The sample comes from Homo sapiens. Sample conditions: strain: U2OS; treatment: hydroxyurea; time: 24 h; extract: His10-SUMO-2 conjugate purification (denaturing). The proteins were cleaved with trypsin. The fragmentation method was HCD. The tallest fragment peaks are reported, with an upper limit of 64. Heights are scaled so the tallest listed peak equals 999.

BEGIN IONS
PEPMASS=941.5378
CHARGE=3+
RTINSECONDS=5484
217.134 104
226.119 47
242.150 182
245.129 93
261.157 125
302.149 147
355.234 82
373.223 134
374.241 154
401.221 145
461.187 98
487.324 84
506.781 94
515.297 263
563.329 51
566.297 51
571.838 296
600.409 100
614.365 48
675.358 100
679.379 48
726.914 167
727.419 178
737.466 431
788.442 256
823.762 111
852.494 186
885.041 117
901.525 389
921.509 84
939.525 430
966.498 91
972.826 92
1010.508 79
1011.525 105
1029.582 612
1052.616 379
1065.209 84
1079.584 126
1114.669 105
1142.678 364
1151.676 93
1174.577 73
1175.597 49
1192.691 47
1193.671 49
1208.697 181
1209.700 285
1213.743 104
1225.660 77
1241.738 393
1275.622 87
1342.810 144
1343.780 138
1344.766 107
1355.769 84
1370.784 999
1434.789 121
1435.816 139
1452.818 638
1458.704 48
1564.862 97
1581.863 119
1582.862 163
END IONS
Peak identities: 261.157 y2 +NK, 374.241 y3 +L, 487.324 y4 +I, 600.409 y5 +L, 737.466 y6 +H, 852.494 y7 +N[+0.9840], 939.525 y8 +S, 1052.616 y9 +I, 1151.676 y10 +V, 1208.697 y11 +G, 1355.769 y12 +F, 1452.818 y13 +P, 726.914 y13²⁺, 1581.863 y14 +E, 675.358 b5, 788.442 b6 +L, 901.525 b7 +L, 1029.582 b8 +Q, 515.297 b8²⁺, 1142.678 b9 +L, 571.838 b9²⁺, 1241.738 b10 +V, 1370.784 b11 +E, 921.509 y8-H2O, 506.781 b8-NH3²⁺, 563.329 b9-NH3²⁺, 1114.669 a9, 1213.743 a10, 217.134 PF-CO internal, 242.150 QL internal, 245.129 PF internal, 302.149 PFG internal, 355.234 QLL internal, 401.221 PFGV internal, 727.419 y13²⁺+i, 1582.862 y14+i
Top candidate: NLRYQLLQLVEPFGVISN[+0.9840]HLILNK
Assignment confidence: very strong
Competing matches: none found
Modified residues: deamidation on N18 | Formula: C131H212N34O35 | Calculated mass: 2821.5854 Da | Precursor mass error: +2.2 ppm | Share of listed intensity explained: 76% | Protein: Matrin-3 (MATR3, P43243) | Residues: 410-433 | Taxon: Homo sapiens | Neutral mass: 2821.592 Da